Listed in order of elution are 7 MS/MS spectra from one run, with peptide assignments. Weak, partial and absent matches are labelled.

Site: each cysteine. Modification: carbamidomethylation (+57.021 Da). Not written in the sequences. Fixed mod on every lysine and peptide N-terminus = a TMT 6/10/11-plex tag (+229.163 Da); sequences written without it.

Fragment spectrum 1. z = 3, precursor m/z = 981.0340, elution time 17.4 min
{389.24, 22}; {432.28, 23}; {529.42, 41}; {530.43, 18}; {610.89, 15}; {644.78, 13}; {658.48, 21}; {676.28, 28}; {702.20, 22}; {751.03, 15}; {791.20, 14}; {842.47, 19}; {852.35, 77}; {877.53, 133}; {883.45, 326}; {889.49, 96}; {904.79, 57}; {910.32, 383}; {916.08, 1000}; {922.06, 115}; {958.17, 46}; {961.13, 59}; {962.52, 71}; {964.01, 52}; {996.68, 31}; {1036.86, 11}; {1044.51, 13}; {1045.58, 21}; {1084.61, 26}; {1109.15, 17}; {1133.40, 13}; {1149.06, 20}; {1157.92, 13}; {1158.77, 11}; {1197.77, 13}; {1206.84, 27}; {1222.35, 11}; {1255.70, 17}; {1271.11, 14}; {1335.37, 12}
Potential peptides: {"IADEGHPRNS[Phospho]NS[Phospho]NSDS[Phospho]DEDEQR": "50%", "IADEGHPRNS[Phospho]NSNS[Phospho]DS[Phospho]DEDEQR": "30%", "IADEGHPRNS[Phospho]NS[Phospho]NS[Phospho]DSDEDEQR": "15%"}
Protein: RNA polymerase-associated protein CTR9 homolog (CTR9, Q6PD62)
Peak annotations for the first candidate: b6 = 852.35, y7 = 958.17, b3 = 529.42, y5 = 676.28, b17-H3PO4^2 = 1084.61, y3 = 432.28, b11-H3PO4^2 = 702.20, y16^2 = 1045.58, b4 = 658.48, b3+i = 530.43

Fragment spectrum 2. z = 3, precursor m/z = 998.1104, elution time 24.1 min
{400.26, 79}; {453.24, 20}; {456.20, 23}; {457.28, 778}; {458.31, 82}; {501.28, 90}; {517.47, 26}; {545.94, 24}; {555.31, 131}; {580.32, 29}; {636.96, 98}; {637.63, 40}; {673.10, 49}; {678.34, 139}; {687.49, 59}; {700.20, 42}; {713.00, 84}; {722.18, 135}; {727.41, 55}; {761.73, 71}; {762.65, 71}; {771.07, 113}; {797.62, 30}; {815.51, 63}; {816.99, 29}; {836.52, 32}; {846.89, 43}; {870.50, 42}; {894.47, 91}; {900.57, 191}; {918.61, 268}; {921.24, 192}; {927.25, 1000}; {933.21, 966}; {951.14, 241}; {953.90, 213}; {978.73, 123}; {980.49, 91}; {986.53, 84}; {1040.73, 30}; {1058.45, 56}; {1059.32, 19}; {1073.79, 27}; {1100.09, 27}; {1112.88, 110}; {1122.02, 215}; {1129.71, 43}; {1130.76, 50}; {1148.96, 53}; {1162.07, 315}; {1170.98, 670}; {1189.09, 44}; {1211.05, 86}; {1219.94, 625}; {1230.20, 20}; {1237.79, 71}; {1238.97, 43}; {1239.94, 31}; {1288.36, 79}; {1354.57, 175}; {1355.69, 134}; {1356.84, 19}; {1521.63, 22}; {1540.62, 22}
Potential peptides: {"SGT[Phospho]PPRQGS[Phospho]ITS[Phospho]PQANEQSVTPQR": "45%", "S[Phospho]GTPPRQGS[Phospho]ITS[Phospho]PQANEQSVTPQR": "35%", "SGT[Phospho]PPRQGS[Phospho]IT[Phospho]SPQANEQSVTPQR": "5%", "S[Phospho]GTPPRQGS[Phospho]IT[Phospho]SPQANEQSVTPQR": "5%"}
Protein: Serine/arginine repetitive matrix protein 2 (SRRM2, Q9UQ35)
Peak annotations for the first candidate: b3-H3PO4 = 457.28, y20^2 = 1170.98, y21^2 = 1219.94, y20-H2O^2 = 1162.07, y20-H3PO4^2 = 1122.02, y12 = 1354.57, y12+i = 1355.69, b3 = 555.31, b12-H3PO4^2 = 771.07, b10-H3PO4^2 = 636.96, y17^2 = 980.49, y4 = 501.28, b3-H3PO4+i = 458.31, y3 = 400.26, y7 = 815.51, y9 = 1058.45, y10 = 1129.71, b17-H3PO4^2 = 1040.73, b9-H3PO4^2 = 580.32, y19-H3PO4^2 = 1073.79, b7^2 = 517.47, b8^2 = 545.94, y13 = 1521.63, b12-H3PO4 = 1540.62, y9+i = 1059.32

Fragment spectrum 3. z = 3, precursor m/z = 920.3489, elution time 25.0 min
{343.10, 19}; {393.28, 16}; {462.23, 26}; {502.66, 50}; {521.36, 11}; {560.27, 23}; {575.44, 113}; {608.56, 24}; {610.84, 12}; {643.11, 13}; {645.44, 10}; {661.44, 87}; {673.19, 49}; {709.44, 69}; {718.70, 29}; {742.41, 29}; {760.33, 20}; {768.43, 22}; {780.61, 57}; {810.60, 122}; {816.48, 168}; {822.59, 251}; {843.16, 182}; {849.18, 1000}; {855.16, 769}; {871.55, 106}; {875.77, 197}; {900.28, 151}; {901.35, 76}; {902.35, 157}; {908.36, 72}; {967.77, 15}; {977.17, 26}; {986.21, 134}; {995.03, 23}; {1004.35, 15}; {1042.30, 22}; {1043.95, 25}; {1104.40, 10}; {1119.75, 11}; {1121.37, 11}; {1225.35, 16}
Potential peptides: {"YS[Phospho]ISS[Phospho]DNS[Phospho]DTTDSHATSTSASR": "45%", "YS[Phospho]IS[Phospho]SDNS[Phospho]DTTDSHATSTSASR": "40%", "YS[Phospho]IS[Phospho]S[Phospho]DNSDTTDSHATSTSASR": "10%"}
Protein: E3 ubiquitin-protein ligase Jade-2 (JADE2, Q9NQC1)
Peak annotations for the first candidate: y16-H3PO4^2 = 810.60, b3-H3PO4 = 575.44, y13^2 = 661.44, y7 = 709.44, y8 = 780.61, b4-H2O = 742.41, b2-H3PO4 = 462.23, b15-H3PO4^2 = 977.17, y19^2 = 1043.95, y6 = 608.56, b2 = 560.27, y19-H3PO4^2 = 995.03, b6 = 1042.30, b4 = 760.33

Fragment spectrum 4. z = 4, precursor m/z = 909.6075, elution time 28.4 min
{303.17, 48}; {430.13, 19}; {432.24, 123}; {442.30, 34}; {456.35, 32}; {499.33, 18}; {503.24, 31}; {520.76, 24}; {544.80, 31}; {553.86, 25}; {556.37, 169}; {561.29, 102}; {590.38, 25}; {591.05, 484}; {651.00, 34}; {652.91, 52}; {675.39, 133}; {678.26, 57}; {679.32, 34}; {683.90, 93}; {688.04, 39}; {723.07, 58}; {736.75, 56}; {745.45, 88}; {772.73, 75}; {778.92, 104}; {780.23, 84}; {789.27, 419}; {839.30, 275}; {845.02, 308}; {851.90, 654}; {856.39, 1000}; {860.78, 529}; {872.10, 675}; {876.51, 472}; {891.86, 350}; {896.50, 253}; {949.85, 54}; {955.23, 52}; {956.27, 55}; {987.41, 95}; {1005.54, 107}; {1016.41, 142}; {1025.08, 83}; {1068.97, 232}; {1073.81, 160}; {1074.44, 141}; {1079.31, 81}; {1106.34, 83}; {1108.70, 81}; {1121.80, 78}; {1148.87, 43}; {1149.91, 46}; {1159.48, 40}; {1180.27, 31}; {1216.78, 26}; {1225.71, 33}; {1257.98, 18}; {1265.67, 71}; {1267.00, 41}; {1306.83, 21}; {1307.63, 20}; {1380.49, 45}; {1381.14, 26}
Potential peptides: {"LVPSEREAS[Phospho]PS[Phospho]NSCQDS[Phospho]TDTESNNEEQR": "35%", "LVPSEREAS[Phospho]PS[Phospho]NSCQDST[Phospho]DTESNNEEQR": "25%", "LVPSEREAS[Phospho]PSNS[Phospho]CQDS[Phospho]TDTESNNEEQR": "15%", "LVPSEREAS[Phospho]PSNS[Phospho]CQDST[Phospho]DTESNNEEQR": "10%"}
Protein: DNA-binding protein Ikaros (IKZF1, Q13422)
Peak annotations for the first candidate: b9-H3PO4^2 = 591.05, y7 = 876.51, y6 = 789.27, b8^2 = 556.37, b16^2 = 1073.81, b15^2 = 1016.41, y5 = 675.39, y3 = 432.24, y8 = 1005.54, y4 = 561.29, y8-H2O = 987.41, y12^2 = 745.45, b12-H3PO4^2 = 780.23, y9 = 1106.34, b16-H3PO4^2 = 1025.08, b17-H3PO4^2 = 1108.70, b19^2 = 1265.67, b11-H3PO4^2 = 723.07, y2 = 303.17, b21^2 = 1380.49, b20-H3PO4^2 = 1267.00, b2 = 442.30, b6^2 = 456.35, y8^2 = 503.24, b19-H3PO4^2 = 1216.78, y9^2 = 553.86, b7^2 = 520.76

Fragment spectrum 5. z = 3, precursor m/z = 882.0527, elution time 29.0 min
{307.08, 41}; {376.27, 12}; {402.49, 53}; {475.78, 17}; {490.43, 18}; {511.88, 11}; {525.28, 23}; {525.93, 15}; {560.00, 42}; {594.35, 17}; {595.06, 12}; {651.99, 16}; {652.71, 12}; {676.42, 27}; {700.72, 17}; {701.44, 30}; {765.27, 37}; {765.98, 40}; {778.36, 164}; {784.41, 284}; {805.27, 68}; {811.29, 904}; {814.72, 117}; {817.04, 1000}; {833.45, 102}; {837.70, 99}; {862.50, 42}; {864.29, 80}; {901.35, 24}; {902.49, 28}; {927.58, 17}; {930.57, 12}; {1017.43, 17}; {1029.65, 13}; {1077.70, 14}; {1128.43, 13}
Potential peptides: {"SKEFVS[Phospho]S[Phospho]DESSS[Phospho]GENK": "55%", "SKEFVS[Phospho]S[Phospho]DESS[Phospho]SGENK": "15%"}
Peak annotations for the first candidate: b9^2 = 814.72, b3^2 = 402.49, b6-H3PO4^2 = 560.00, b9-H3PO4^2 = 765.27, y4 = 676.42, b11^2 = 901.35

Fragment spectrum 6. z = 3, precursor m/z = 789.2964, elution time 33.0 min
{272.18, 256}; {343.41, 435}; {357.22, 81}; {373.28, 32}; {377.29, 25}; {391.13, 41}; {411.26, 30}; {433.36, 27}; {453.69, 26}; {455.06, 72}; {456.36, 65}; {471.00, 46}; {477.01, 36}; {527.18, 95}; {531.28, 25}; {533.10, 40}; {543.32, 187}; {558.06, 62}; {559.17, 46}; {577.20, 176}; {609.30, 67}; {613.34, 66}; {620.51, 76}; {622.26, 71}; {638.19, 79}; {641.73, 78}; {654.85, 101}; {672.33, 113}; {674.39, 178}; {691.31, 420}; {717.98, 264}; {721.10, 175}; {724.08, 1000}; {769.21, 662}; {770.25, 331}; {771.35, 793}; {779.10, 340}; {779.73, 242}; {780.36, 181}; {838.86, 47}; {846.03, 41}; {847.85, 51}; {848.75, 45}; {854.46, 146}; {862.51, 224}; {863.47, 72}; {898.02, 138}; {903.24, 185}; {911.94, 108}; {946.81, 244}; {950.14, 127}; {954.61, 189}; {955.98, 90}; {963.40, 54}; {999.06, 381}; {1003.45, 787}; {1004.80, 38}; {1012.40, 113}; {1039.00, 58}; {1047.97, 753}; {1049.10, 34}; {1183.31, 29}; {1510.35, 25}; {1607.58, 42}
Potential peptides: no reliable match

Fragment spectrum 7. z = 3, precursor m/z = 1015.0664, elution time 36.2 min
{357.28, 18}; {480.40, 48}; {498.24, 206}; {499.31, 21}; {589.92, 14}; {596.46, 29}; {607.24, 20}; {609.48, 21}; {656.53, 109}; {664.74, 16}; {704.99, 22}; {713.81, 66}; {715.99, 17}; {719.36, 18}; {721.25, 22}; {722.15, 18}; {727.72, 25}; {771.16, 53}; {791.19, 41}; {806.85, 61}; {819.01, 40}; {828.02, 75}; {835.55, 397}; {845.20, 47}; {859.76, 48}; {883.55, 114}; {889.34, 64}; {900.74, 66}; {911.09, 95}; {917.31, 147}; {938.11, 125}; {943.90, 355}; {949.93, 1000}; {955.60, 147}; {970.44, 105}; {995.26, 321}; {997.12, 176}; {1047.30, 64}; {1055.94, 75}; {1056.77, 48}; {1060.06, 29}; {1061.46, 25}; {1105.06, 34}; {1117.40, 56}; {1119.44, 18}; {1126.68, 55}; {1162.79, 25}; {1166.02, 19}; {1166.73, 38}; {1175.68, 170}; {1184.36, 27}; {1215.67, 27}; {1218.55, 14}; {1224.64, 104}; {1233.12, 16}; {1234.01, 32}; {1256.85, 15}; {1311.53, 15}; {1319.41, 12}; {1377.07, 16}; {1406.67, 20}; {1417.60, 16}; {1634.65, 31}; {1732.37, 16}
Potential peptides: {"GQT[Phospho]PLTEGS[Phospho]EDLDGHS[Phospho]DPEESFAR": "70%", "GQT[Phospho]PLT[Phospho]EGSEDLDGHS[Phospho]DPEESFAR": "25%"}
Protein: Reticulophagy regulator 3 (RETREG3, Q86VR2)
Peak annotations for the first candidate: y7 = 835.55, y17-H2O^2 or b8-H3PO4 = 995.26, b3-H3PO4 or b8-H3PO4^2 = 498.24, y21-H3PO4^2 = 1175.68, y17-H3PO4^2 or b15-NH3^2 = 955.60, y15-H2O^2 = 883.55, y11^2 = 656.53, y21^2 = 1224.64, y14^2 = 828.02, b17-H3PO4^2 = 1055.94, y12^2 = 713.81, b6-H2O = 889.34, b16^2 = 1047.30, y9 = 1117.40, y4 = 480.40, y14-H2O^2 = 819.01, b13-H3PO4 = 1634.65, y18-H2O^2 = 1060.06, b3 = 596.46, y21-H2O^2 = 1215.67, y12-H2O^2 = 704.99, y5 = 609.48, b11-H3PO4 = 1406.67, y11 = 1311.53

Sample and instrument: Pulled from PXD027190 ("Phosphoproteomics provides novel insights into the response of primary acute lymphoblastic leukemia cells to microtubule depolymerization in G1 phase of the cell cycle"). Source organism: Homo sapiens. The study asks which protein expression and phosphorylation changes follow microtubule depolymerization by vincristine in G1-phase primary acute lymphoblastic leukemia cells. Elutriated G1 cells were treated with vehicle or vincristine for 12 h, with or without palbociclib pretreatment to block death induction, in biological triplicate and measured by TMT-multiplexed phosphoproteomics and total proteomics. Conditions of this sample: strain: ALL-5 primary acute lymphoblastic leukemia cells; material: cells (G1 phase, elutriated); health: acute lymphoblastic leukemia; medium: Iscove's Modified Dulbecco's Medium with supplements; extract: phosphopeptide enriched (TiO2 and Fe-NTA). Digestion protease: trypsin. Tandem mass spectra were obtained on Orbitrap Fusion Lumos. Low-resolution MS/MS; allow 0.5 m/z on fragment masses.